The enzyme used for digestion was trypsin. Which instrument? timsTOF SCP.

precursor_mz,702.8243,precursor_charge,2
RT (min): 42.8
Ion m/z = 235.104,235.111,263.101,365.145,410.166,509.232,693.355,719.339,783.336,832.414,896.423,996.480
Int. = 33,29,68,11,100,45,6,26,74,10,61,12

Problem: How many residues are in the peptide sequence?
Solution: Residue count: 11.

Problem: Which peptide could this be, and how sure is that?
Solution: DFFVIAM[Oxidation]DQFR, 0.99

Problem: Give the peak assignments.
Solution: 783.336 = y6 | 896.423 = y7 | 263.101 = b2 | 410.166 = b3 | 509.232 = b4 | 693.355 = b6 | 719.339 = y6-CH4SO | 235.104 = a2

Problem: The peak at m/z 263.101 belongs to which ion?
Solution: m/z 263.101 represents b2, namely the first 2 residues (DF), charge 1+.

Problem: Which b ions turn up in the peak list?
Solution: b2, b3, b4 and b6.

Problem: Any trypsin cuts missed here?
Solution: Missed sites: 0.

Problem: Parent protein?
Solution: Laccase BP76 (A0A0S3AND7), residues 551 to 561.